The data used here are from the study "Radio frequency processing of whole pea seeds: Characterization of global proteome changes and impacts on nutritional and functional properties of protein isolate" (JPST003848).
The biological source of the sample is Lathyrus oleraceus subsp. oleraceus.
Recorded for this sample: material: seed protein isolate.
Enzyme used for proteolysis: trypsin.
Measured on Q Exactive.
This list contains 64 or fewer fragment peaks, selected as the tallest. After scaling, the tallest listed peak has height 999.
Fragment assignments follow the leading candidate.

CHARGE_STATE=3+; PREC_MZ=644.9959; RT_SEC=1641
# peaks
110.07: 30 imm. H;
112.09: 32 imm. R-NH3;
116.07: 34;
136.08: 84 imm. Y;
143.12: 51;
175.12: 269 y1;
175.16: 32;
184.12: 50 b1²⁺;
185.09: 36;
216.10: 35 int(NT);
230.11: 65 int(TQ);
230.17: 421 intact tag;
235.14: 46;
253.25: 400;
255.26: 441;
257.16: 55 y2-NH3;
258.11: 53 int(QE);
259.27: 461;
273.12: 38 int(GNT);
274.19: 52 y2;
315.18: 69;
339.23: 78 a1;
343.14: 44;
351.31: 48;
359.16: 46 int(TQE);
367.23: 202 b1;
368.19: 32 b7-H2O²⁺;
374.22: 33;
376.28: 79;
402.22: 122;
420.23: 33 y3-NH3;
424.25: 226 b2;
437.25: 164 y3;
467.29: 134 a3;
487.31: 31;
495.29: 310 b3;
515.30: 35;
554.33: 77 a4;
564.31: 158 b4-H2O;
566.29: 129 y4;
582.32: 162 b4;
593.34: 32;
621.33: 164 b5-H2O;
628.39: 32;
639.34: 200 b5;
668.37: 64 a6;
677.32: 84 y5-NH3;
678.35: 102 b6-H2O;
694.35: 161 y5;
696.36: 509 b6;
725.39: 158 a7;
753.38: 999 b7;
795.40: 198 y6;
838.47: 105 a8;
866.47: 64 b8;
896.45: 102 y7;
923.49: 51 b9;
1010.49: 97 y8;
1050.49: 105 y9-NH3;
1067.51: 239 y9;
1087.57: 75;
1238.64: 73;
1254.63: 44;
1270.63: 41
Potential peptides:
1. [TMT6plex]-HGASGGGIGNTTQEYVR, 0.99
Formula: C78[13C]4H130N25[15N]O28; Precursor error: +0.3 ppm; Bond coverage: 16 of 16; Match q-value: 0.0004; Protein match: Dehydrin (KIW84_011009, A0A9D4YMF5); Location: 266-282; Stretches of unproven order: none